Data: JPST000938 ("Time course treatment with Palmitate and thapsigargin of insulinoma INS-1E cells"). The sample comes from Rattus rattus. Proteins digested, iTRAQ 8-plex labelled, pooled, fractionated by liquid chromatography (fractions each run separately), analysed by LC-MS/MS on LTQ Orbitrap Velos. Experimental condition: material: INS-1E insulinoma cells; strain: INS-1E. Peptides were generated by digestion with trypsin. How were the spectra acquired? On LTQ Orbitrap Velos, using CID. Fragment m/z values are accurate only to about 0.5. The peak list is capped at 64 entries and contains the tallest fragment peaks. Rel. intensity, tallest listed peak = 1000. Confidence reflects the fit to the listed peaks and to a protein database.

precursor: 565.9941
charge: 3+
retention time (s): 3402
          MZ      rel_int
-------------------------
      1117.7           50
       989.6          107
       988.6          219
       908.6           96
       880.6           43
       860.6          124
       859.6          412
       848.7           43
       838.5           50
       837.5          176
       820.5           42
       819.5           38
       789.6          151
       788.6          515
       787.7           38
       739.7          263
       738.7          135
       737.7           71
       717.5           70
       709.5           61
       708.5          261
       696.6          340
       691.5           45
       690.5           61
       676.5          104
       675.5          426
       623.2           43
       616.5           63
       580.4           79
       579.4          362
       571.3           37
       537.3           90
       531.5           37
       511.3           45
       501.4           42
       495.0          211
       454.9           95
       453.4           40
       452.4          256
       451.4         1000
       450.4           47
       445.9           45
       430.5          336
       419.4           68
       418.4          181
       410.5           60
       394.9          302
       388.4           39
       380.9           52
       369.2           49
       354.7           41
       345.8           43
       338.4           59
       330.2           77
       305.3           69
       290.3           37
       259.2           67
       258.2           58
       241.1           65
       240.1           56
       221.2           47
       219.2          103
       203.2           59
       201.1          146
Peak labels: y1 = 451.4 | y2 = 579.4 | y2²⁺ = 290.3 | y3 = 708.5 | y3²⁺ = 354.7 | y4 = 837.5 | y5 = 908.6 | y5²⁺ = 454.9 | y6²⁺ = 511.3 | b1 = 418.4 | b3 = 675.5 | b4 = 788.6 | b4²⁺ = 394.9 | b5 = 859.6 | b5²⁺ = 430.5 | b6 = 988.6 | b6²⁺ = 495.0 | b7 = 1117.7 | y3-H2O = 690.5 | y4-H2O = 819.5 | y4-NH3 = 820.5 | y1 M+1 = 452.4 | y2 M+1 = 580.4 | b3 M+1 = 676.5 | y3 M+1 = 709.5 | b4 M+1 = 789.6 | y4 M+1 = 838.5 | b5 M+1 = 860.6 | b6 M+1 = 989.6
Call: [iTRAQ8plex]-LEQIAEEQK[iTRAQ8plex] (confidence 99%)
Mods: an iTRAQ 8-plex tag on the N-terminus and an iTRAQ 8-plex tag on K9 | Elemental formula: C60[13C]14H126N18[15N]2O24 | Calculated mass: 1694.9664 Da | Precursor error: -3.5 ppm | Source protein: RALY heterogeneous nuclear ribonucleoprotein (Raly, E9PTI6) | Protein positions: 192-200 | Measured neutral mass: 1694.960 Da | Residues the ladder does not order: E2-Q3